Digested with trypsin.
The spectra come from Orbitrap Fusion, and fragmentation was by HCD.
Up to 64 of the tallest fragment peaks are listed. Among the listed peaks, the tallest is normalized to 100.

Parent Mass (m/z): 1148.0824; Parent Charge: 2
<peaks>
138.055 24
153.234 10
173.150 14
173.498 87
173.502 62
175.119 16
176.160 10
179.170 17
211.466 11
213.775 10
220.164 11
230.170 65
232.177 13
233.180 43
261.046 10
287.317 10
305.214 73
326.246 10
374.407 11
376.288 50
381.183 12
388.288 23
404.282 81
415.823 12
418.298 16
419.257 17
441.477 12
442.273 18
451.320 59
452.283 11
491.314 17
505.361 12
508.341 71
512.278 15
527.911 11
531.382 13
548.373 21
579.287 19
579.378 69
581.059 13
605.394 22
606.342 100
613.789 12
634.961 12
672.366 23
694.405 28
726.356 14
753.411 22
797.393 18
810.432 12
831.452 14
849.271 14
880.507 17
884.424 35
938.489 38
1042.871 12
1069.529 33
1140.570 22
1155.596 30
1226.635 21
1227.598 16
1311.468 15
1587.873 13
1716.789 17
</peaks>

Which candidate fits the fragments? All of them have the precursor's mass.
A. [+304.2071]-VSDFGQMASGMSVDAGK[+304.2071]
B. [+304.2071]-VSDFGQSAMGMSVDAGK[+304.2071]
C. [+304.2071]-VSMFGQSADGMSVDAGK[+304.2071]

Answer: A ([+304.2071]-VSDFGQMASGMSVDAGK[+304.2071]). Series b and y, matched ions: 17 for A, 13 for B and 9 for C.

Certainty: 99%
Matched peaks:
* 305.21 = tag ion
* 376.29 = a1+
* 404.28 = b1+
* 451.32 = y1+
* 491.31 = b2+
* 508.34 = y2+
* 579.38 = y3+
* 606.34 = b3+
* 694.41 = y4+
* 753.41 = b4+
* 810.43 = b5+
* 880.51 = y6+
* 938.49 = b6+
* 1069.53 = b7+
* 1140.57 = b8+
* 1155.60 = y9+
* 1226.64 = y10+
* 1227.60 = b9+
* 1716.79 = b14+